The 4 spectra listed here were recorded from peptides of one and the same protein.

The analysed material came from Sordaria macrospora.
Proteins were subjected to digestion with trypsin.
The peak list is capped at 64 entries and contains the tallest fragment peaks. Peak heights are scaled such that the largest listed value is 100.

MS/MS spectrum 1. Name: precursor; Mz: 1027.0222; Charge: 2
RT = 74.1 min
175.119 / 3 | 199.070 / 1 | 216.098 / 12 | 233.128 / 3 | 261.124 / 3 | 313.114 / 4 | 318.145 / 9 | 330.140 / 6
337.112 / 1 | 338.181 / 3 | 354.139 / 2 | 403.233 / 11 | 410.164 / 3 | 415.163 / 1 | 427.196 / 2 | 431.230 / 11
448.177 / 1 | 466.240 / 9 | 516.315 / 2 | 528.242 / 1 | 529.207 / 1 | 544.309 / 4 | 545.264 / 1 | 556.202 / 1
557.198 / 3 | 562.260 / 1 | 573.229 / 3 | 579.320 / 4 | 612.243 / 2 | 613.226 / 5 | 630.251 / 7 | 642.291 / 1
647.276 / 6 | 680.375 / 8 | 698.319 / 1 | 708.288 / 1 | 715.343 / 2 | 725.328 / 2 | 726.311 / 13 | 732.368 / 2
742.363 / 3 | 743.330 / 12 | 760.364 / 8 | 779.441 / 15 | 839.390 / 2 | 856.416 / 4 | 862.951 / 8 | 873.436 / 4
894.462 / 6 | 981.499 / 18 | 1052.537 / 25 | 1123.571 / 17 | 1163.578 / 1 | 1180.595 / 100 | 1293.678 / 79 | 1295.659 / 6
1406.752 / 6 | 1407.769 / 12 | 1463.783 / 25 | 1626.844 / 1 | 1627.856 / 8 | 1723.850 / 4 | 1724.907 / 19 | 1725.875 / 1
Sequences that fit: {"TNNPYGIIGAASDVTLGAYR": "high, 99%"}
Labelled peaks:
175.119,y1
199.070,b2-17
216.098,b2
233.128,int(PY-28)
261.124,int(PY)
313.114,b3-17
318.145,int(PYG)
330.140,b3
338.181,y2
410.164,b4-17
427.196,b4
431.230,int(PYGI)
466.240,y4
544.309,int(PYGII)
573.229,b5-17
579.320,y5
630.251,b6-17
647.276,b6
680.375,y6
732.368,a7
743.330,b7-17
760.364,b7
779.441,y7
856.416,b8-17
873.436,b8
894.462,y8
981.499,y9
1052.537,y10
1123.571,y11
1163.578,y12-17
1180.595,y12
1293.678,y13
1406.752,y14
1463.783,y15
1626.844,y16

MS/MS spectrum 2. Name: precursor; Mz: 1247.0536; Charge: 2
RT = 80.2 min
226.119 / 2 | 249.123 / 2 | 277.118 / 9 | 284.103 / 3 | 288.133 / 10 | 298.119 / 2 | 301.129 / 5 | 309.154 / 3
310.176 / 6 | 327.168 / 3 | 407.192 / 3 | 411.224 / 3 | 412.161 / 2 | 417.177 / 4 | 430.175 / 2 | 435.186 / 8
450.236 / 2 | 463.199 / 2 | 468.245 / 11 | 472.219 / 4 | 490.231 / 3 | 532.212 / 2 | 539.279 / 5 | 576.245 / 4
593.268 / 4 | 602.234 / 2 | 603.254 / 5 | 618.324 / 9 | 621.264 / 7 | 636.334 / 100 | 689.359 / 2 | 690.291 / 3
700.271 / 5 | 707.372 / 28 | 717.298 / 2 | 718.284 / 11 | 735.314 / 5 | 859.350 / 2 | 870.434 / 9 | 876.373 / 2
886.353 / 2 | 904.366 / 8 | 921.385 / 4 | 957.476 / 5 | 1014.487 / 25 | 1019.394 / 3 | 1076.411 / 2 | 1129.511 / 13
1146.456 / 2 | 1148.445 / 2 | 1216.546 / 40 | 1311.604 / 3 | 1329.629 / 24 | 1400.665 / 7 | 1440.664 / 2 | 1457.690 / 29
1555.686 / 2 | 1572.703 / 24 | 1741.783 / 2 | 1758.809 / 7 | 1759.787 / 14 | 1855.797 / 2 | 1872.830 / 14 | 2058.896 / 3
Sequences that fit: {"GTFEWNWDGALSDGSYAPAGTYK": "high, 99%"}
Labelled peaks:
226.119,int(PAG)
249.123,int(TF)
277.118,int(FE)
288.133,b3-18
301.129,int(WN)
310.176,y2
327.168,int(PAGT)
407.192,a4
411.224,y3
417.177,b4-18
435.186,b4
450.236,y4-18
463.199,int(FEW)
468.245,y4
490.231,int(PAGTY)
539.279,y5
593.268,a5
602.234,int(WNWD)
603.254,b5-18
618.324,y6-18
621.264,b5
636.334,y6
689.359,y7-18
707.372,y7
717.298,b6-18
718.284,b6-17
735.314,b6
870.434,y8
904.366,b7-17
921.385,b7
957.476,y9
1014.487,y10
1019.394,b8-17
1076.411,b9-17
1129.511,y11
1146.456,b10-18
1216.546,y12
1329.629,y13
1400.665,y14
1440.664,y15-17
1457.690,y15
1555.686,y16-17
1572.703,y16
1741.783,y17-17
1758.809,y17
1855.797,y18-17
1872.830,y18
2058.896,y19

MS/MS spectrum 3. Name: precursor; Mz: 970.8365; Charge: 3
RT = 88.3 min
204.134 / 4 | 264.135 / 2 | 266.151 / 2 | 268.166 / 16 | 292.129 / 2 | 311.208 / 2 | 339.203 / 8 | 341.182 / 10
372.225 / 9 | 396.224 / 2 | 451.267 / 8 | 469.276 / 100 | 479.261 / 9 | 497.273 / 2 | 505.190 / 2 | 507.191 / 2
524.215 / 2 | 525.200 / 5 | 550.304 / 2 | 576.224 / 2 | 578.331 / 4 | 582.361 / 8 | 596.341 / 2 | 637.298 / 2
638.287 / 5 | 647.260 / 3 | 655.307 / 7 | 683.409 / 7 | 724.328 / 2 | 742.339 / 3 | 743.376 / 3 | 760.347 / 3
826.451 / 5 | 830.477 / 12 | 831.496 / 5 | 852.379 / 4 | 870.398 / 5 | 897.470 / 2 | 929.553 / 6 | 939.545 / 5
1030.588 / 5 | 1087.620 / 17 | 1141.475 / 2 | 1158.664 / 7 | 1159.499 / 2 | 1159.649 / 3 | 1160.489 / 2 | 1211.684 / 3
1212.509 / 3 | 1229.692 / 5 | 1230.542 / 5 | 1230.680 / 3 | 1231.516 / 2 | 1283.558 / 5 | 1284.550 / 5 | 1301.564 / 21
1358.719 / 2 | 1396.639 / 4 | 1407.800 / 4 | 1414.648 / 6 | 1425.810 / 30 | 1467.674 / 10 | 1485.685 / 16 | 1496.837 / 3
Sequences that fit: {"QYSYLSQSSDAALAPVAAGTVFTLPPAGK": "high, 99%"}
Labelled peaks:
204.134,y2
264.135,a2
266.151,int(PPA)
268.166,int(APV)
292.129,b2
339.203,int(APVA)
372.225,y4
396.224,int(PVAAG)
469.276,y5
497.273,int(PVAAGT)
524.215,b4-18
525.200,b4-17
582.361,y6
637.298,b5-18
638.287,b5-17
655.307,b5
683.409,y7
724.328,b6-18
742.339,b6
830.477,y8
870.398,b7
929.553,y9
1030.588,y10
1087.620,y11
1141.475,b10-18
1159.499,b10
1211.684,y13-18
1212.509,b11-18
1229.692,y13
1283.558,b12-18
1301.564,b12
1396.639,b13-18
1407.800,y15-18
1414.648,b13
1425.810,y15
1467.674,b14-18
1485.685,b14
1496.837,y16

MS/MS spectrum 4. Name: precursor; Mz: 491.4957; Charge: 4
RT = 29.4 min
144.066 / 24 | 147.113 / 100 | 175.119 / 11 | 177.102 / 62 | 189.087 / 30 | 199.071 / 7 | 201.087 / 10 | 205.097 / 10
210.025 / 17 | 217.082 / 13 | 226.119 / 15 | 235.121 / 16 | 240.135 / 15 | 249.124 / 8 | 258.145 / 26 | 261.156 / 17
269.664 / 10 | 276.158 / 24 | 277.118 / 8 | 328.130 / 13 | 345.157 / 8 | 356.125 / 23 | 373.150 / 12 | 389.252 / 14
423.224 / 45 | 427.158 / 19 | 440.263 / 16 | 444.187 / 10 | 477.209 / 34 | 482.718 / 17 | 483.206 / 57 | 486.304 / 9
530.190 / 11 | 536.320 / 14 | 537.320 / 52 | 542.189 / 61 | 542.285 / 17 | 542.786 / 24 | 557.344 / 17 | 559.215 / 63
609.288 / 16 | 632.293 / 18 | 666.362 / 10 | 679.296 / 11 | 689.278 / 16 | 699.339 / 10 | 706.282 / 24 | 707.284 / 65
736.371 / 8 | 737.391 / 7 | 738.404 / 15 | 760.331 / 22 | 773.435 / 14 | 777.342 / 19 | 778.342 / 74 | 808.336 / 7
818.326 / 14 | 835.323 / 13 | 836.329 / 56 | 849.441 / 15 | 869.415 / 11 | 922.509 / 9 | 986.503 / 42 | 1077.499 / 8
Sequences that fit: {"DTAKDTFTPHLM[+15.9949]TQVNK": "high, 99%"}
Labelled peaks:
147.113,y1
189.087,a2
199.071,b2-18
217.082,b2
261.156,y2
542.285,y9(2+)
632.293,b6
679.296,b12-17(2+)
736.371,y6
849.441,y7
922.509,y8-64
986.503,y8

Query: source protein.
Minor extracellular protease vpr (SMACR_06677, A0A8S8ZWB8).

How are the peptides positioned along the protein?
DTAKDTFTPHLMTQVNK (120-136), TNNPYGIIGAASDVTLGAYR (214-233), QYSYLSQSSDAALAPVAAGTVFTLPPAGK (733-761), GTFEWNWDGALSDGSYAPAGTYK (812-834).

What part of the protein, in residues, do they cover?
89 of 874 residues; coverage 10%.